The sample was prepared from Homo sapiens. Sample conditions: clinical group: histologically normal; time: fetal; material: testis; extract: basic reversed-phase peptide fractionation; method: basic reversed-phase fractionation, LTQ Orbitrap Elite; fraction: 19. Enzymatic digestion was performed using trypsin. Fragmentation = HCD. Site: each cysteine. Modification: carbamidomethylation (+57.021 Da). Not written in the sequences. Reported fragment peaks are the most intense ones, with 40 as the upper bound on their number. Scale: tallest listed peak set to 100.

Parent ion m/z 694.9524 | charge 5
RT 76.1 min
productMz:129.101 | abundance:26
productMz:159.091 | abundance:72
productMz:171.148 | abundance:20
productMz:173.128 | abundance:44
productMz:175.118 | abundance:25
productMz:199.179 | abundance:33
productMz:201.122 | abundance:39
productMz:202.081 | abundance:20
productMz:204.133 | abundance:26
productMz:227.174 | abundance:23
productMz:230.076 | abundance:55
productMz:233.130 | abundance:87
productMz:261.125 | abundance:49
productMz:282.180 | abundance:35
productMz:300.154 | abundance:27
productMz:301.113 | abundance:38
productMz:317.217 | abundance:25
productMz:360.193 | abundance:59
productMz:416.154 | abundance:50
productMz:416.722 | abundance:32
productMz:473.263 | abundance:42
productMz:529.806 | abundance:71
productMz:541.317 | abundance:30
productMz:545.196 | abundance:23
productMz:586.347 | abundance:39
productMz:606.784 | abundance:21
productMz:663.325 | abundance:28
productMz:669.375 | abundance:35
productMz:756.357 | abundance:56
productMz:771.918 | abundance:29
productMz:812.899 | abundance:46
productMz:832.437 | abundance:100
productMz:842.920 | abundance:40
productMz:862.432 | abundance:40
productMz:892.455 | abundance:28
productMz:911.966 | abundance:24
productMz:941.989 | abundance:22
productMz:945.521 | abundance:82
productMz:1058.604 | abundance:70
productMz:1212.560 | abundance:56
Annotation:
y1 +R 175.12
y4 +THK 541.32
y5 +Q 669.38
y6 +Y 832.44
y6(2+) 416.72
y7 +I 945.52
y7(2+) 473.26
y8 +I 1058.60
y8(2+) 529.81
y9(2+) +I 586.35
y13(2+) 771.92
b2 +ND 230.08
b3 +W 416.15
b4 +E 545.20
a2 202.08
II-CO internal 199.18
II internal 227.17
LAD internal 300.15
ADN internal 301.11
imm. W 159.09
Rank 1: NDWETTIENFHVVETLADNAIIIYQTHKR
Est. probability: 0.90
PTMs: none
Molecular formula: C155H236N42O49
Calculated mass: 3469.7266 Da
Cleavages seen: 11 of 28
Species: Homo sapiens
Measured neutral mass: 3469.726 Da